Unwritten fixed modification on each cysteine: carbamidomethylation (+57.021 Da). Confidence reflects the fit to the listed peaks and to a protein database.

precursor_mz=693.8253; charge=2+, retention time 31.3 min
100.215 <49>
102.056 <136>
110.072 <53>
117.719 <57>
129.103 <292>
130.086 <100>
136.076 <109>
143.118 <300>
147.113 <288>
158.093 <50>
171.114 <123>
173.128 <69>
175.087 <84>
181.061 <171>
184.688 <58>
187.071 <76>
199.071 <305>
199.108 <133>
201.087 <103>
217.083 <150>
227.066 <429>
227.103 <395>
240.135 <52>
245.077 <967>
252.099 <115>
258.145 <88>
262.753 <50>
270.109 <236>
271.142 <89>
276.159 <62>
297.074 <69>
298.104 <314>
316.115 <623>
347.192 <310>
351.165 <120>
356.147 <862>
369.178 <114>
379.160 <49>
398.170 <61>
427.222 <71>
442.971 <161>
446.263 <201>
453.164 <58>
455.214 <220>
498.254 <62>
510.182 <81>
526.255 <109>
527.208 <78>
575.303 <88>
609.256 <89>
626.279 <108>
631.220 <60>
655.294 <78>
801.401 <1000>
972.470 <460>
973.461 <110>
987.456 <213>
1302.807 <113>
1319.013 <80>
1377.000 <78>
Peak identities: y1 (147.11) | y2 (276.16) | y3 (347.19) | y4 (446.26) | y5 (575.30) | y7 (801.40) | y9 (972.47) | b2 (245.08) | b3 (316.12) | y1-H2O (129.10) | y1-NH3 (130.09) | y2-H2O (258.15) | b2-H2O (227.07) | b3-H2O (298.10) | a1 (102.06) | a2 (217.08) | internal-AV-CO (143.12) | internal-AV (171.11) | internal-DA (187.07) | internal-PE-CO (199.11) | internal-AE (201.09) | internal-PE (227.10) | internal-VGN (271.14) | internal-PEE (356.15) | internal-GNPE (398.17) | internal-PEEV (455.21) | internal-PEEVA (526.26) | internal-PEEVAE (655.29)
Putative peptide: EDAVGNPEEVAEK (prob. 99%)
Modifications: none
Elemental formula: C57H91N15O25
Calculated monoisotopic mass: 1385.6311 Da
Mass error: +3.6 ppm
Cleavages seen: 9 of 12
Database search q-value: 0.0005
Protein match: Arginine--tRNA ligase (argS, A0AA87TEW0)
Residues: 417-429
Neutral mass: 1385.636 Da
Order taken from the database: E1-D2, G5-N6, P7-E8

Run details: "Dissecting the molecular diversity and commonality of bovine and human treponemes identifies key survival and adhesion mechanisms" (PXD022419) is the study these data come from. The sample: organism: Treponema sp. T19; material: cell pellet. The digest was prepared with trypsin. The instrument in this experiment was Q Exactive.